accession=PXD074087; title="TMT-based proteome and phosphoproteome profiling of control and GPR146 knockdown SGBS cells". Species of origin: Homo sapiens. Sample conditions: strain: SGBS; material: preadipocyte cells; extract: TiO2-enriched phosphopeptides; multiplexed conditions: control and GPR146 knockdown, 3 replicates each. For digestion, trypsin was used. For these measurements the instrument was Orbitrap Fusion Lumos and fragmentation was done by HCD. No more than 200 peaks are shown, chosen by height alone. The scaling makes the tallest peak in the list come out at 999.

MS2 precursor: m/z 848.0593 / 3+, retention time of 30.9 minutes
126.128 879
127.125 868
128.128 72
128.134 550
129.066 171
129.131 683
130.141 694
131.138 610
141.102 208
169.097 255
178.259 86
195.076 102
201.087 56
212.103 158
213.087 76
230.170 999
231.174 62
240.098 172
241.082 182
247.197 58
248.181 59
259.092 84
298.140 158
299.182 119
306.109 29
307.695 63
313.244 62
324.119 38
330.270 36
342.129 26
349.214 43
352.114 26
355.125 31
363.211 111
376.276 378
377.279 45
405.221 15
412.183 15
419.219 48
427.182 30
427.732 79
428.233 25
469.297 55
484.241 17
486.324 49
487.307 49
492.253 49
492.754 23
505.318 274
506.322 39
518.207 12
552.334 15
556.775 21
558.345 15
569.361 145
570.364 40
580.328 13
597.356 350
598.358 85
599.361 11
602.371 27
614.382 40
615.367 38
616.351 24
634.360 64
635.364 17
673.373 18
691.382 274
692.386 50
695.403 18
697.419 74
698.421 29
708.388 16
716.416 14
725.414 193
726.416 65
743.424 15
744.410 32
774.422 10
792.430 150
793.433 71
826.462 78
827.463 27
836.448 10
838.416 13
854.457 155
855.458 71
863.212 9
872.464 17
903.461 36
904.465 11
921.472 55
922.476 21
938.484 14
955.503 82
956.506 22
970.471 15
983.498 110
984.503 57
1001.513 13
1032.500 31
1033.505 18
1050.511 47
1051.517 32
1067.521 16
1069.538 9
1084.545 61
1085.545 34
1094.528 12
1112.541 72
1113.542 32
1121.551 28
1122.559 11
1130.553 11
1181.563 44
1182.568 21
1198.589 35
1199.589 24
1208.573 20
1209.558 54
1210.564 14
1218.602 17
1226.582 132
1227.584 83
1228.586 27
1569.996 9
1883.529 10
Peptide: (ac)-S(ph)QK(tmt)QEEENPAEETGEEK(tmt)
P(correct): 0.99
Molecular formula: C96[13C]8H167N24[15N]2O45P
Assigned peaks:
230.17,tag ion
126.13,reporter
127.13,reporter
130.14,reporter
129.13,reporter
131.14,reporter
128.13,reporter
376.28,y1
597.36,b3-H3PO4
505.32,y2
691.38,y4
169.10,internal-PA
141.10,internal-PA-CO
725.41,b4-H3PO4
241.08,internal-EE-H2O
240.10,b2-H3PO4
212.10,internal-NP
298.14,internal-PAE
854.46,b5-H3PO4
792.43,y5
1226.58,b8-H3PO4
299.18,b3-H3PO4++
363.21,b4-H3PO4++
983.50,b6-H3PO4
598.36,b3-H3PO4 isotope
259.09,internal-EE
1227.58,b8-H3PO4 isotope
427.73,b5-H3PO4++
1112.54,b7-H3PO4
128.13,reporter
855.46,b5-H3PO4 isotope
793.43,y5 isotope
726.42,b4-H3PO4 isotope
634.36,y3
231.17,tag ion isotope
984.50,b6-H3PO4 isotope
201.09,internal-AE
921.47,y6
692.39,y4 isotope
487.31,y2-H2O
486.32,internal-QK(tmt)
492.25,b6-H3PO4++
1050.51,y7
377.28,y1 isotope
614.38,internal-QK(tmt)Q
506.32,y2 isotope
615.37,internal-K(tmt)QE
903.46,y6-H2O
1113.54,b7-H3PO4 isotope
744.41,internal-K(tmt)QEE
1051.52,y7 isotope
1032.50,y7-H2O
427.18,internal-PAEE
1121.55,y8
1228.59,b8-H3PO4 2nd isotope
428.23,b5-H3PO4++ isotope
616.35,y3-H2O
492.75,b6-H3PO4++ isotope
922.48,y6 isotope
556.78,b7-H3PO4++
1033.51,y7-H2O isotope
673.37,y4-H2O
1218.60,y9
635.36,y3 isotope
412.18,internal-ENPA
743.42,internal-QK(tmt)QE
1094.53,y15-NH3++
1122.56,y8 isotope
599.36,b3-H3PO4 2nd isotope
904.47,y6-H2O isotope
774.42,y5-H2O